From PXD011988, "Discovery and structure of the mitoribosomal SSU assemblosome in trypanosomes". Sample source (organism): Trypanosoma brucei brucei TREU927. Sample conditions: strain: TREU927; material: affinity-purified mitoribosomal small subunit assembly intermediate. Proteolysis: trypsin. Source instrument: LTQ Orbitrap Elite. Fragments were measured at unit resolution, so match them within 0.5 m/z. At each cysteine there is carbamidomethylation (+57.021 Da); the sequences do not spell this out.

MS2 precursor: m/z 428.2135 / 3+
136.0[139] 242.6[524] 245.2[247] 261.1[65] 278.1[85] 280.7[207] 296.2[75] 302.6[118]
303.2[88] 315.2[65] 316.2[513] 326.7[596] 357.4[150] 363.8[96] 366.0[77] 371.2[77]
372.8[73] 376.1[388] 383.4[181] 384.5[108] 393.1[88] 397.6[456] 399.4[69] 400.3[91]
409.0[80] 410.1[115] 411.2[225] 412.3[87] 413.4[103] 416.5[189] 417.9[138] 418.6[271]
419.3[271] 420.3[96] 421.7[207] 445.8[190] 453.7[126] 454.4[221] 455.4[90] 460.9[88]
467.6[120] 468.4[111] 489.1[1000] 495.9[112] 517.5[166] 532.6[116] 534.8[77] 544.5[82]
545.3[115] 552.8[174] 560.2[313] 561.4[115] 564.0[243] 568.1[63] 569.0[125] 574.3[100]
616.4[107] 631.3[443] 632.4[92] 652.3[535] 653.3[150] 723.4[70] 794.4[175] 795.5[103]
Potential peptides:
- KNWMAYLDNK	0.99
Matched intensity: 50%; Bond coverage: 5 of 9; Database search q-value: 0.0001; Protein: Uncharacterized protein (Tb07.22O10.790, Q57XL2); Protein positions: 244-253; Species: Trypanosoma brucei; Observed mass: 1281.619 Da
Fragment assignments: y2 (261.1), y3 (376.1), y4 (489.1), y5 (652.3), y5 2+ (326.7), y6 (723.4), b4 (560.2), b4 2+ (280.7), b5 (631.3), b5 2+ (316.2), b6 (794.4), b6 2+ (397.6), b7 2+ (454.4), b3-H2O (411.2), b9 2+ or y9-H2O 2+ (569.0), imm Y (136.0), b3-H2O M+1 (412.3), b5 M+1 (632.4), y5 M+1 (653.3), b6 M+1 (795.5)